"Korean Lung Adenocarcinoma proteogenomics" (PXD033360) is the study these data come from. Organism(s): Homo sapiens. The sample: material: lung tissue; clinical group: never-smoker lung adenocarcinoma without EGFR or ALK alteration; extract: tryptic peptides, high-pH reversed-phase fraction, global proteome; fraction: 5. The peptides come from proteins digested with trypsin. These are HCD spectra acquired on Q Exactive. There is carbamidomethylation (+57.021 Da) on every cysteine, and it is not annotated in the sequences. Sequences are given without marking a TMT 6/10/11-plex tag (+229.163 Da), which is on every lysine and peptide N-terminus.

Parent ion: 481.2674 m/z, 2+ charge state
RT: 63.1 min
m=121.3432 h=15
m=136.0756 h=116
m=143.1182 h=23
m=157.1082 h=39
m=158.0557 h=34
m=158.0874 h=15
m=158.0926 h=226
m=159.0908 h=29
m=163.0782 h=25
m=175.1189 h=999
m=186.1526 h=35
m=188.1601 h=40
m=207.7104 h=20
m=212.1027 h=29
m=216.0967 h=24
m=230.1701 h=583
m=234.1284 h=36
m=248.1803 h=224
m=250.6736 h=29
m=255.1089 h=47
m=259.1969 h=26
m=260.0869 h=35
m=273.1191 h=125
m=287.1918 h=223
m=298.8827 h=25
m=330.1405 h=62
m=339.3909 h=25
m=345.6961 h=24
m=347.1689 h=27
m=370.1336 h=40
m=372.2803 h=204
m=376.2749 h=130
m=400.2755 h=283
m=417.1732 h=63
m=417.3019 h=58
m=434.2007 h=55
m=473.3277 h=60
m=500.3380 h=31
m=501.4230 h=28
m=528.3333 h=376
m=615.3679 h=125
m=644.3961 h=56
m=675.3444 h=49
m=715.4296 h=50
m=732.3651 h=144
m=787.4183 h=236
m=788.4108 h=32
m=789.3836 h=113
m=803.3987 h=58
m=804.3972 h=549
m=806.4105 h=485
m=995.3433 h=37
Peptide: GLQSGDR, 95%
Mods: only the fixed ones | Elemental formula: C36[13C]4H69N12[15N]O14 | Bond coverage: 5 of 6 | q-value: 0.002 | Organism: Homo sapiens | Measured neutral mass: 960.520 Da
Peaks accounted for: [(175.1189, "y1"), (347.1689, "y3"), (434.2007, "y4"), (675.3444, "y6"), (287.1918, "b1"), (400.2755, "b2"), (528.3333, "b3"), (615.3679, "b4"), (787.4183, "b6"), (157.1082, "y1-H2O"), (158.0926, "y1-NH3"), (273.1191, "y2-NH3"), (330.1405, "y3-NH3"), (417.1732, "y4-NH3"), (259.1969, "a1"), (372.2803, "a2"), (500.3380, "a3"), (216.0967, "internal-QS"), (260.0869, "internal-SGD"), (230.1701, "cleaved tag")]